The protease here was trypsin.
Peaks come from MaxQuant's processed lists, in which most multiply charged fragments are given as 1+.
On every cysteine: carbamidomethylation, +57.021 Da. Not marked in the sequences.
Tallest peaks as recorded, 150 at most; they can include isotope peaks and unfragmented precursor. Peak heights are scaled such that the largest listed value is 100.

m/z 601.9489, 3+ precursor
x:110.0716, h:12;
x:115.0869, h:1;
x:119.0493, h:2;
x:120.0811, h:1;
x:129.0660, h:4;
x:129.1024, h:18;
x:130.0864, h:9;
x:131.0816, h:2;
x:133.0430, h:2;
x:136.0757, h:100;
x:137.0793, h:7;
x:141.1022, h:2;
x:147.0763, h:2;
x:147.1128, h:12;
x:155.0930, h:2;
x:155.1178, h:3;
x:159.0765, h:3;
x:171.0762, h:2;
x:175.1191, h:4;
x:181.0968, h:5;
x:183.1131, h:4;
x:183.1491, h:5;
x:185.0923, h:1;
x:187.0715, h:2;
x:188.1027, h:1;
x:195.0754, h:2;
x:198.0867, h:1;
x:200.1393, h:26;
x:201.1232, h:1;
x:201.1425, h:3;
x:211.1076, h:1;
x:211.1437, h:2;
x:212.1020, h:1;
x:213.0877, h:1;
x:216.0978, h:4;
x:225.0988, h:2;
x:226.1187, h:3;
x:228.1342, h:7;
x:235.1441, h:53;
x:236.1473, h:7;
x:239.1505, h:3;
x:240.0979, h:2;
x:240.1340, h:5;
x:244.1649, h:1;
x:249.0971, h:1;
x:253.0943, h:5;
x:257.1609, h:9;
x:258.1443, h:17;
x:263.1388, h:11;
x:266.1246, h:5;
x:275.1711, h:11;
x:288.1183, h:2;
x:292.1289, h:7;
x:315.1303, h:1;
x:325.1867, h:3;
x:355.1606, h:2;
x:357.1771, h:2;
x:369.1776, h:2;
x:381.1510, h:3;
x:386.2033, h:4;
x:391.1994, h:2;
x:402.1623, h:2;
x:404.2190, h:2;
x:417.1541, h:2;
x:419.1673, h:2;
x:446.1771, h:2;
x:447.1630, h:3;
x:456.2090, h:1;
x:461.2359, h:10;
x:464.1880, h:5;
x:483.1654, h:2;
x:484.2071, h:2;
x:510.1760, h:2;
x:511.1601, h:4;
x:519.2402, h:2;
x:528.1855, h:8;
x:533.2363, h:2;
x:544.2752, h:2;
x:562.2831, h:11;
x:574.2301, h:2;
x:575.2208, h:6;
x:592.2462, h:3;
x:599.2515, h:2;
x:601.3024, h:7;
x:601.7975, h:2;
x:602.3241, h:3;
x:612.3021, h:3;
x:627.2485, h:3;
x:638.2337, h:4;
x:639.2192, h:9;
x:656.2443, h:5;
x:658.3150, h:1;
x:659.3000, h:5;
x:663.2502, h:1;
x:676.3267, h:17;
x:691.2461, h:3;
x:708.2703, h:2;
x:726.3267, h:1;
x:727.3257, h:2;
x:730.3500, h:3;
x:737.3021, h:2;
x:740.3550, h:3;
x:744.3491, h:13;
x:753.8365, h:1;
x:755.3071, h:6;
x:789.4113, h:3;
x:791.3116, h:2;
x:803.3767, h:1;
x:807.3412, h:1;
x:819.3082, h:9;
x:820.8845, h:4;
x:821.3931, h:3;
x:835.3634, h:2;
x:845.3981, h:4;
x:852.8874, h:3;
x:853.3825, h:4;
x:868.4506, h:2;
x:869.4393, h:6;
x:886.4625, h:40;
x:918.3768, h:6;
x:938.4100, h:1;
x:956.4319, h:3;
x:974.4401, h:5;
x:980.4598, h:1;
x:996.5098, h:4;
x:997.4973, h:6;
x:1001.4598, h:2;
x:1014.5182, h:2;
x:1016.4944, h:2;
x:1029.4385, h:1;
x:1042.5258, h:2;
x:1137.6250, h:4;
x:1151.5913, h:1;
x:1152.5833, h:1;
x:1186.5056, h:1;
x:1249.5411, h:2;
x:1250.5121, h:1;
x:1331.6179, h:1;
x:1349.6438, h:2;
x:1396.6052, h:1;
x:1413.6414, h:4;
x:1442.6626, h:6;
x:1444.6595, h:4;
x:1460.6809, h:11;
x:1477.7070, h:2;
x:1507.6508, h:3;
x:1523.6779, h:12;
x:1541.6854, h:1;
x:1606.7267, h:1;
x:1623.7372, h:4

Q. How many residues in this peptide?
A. 15 residues.

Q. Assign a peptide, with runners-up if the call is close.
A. VYQM[Oxidation]DHQPLNTGEQK
Confidence in the match: 99%

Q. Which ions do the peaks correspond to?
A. imm(Y) 136.08, a2+ 235.14, y8+ 886.46, int(LN-CO) 200.14, y1-H2O+ 129.10, y2-NH3+ 258.14, y6+ 676.33, y1+ 147.11, imm(H) 110.07, y13-H2O+ 1523.68, y2+ 275.17, b2+ 263.14, y5+ 562.28, y4+ 461.24, y2-H2O+ 257.16, y1-NH3+ 130.09, int(QM[Oxidation]DH) 528.19, imm(Y) iso1 137.08, int(YQ) 292.13, a2+ iso1 236.15, int(LN) 228.13, b7+ 918.38, y9-NH3+ 997.50, y8-NH3+ 869.44, int(HQ) 266.12, int(DH) 253.09, y6-NH3+ 659.30, int(PL-CO) 183.15, y3-H2O+ 386.20, int(NT) 216.10, y14-CH4SO++ 820.88, y14++ iso1 853.38, y12+ 1413.64, y9-H2O+ 996.51, y14++ 852.89, int(QP) 226.12, int(PLNTGE) 612.30, y7+ 789.41, int(DHQ) 381.15, int(TG) 159.08, int(PLN) 325.19, y14-CH4SO++ iso1 821.39, int(LN-CO) iso1 201.14, y12-CH4SO+ 1349.64, y8-H2O+ 868.45, int(GE) 187.07, y9+ 1014.52, int(TGE) 288.12, b3+ 391.20, int(PL) 211.14, y13-CH4SO+ 1477.71, int(TG-CO) 131.08, int(NTGE) 402.16, int(DH-CO) 225.10, y5-H2O+ 544.28, y12-NH3+ 1396.61, int(GEQ) 315.13, y6-H2O+ 658.32, int(NT-CO) 188.10, int(NT-H2O) 198.09